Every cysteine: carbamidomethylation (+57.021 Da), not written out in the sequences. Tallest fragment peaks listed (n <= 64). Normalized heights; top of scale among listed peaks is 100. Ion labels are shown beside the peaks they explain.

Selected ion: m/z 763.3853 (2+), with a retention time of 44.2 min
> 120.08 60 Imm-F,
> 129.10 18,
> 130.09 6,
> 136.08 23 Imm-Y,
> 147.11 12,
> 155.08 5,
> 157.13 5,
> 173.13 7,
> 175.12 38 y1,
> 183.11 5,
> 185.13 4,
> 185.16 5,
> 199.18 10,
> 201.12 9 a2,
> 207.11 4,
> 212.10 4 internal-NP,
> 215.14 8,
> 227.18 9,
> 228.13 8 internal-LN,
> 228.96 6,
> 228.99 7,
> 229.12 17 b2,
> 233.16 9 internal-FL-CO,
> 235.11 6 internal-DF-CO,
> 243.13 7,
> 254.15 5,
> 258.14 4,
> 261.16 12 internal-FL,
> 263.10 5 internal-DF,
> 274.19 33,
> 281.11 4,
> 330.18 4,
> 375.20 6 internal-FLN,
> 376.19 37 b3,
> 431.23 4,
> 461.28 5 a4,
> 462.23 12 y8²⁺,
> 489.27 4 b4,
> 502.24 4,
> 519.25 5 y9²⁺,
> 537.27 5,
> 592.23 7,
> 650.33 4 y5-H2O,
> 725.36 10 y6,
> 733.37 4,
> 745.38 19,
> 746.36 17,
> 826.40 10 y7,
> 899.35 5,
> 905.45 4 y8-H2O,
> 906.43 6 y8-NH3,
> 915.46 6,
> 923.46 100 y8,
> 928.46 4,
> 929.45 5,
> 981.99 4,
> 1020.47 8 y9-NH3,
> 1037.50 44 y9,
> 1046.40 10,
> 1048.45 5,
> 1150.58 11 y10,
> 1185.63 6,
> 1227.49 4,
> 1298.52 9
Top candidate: LDFLNPTGSYKDR
ID confidence: 0.99
Molecular formula: C68H104N18O22 | Calculated monoisotopic mass: 1524.7573 Da | Explained intensity: 62% | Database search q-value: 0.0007

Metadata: Sample details: organism: Metallosphaera javensis and Candidatus Micrarchaeota ARM-1; material: whole cells; treatment: co-culture with symbiont ARM-1. Proteins were cut into peptides with trypsin. How were the spectra acquired? On Orbitrap Exploris 480, using HCD.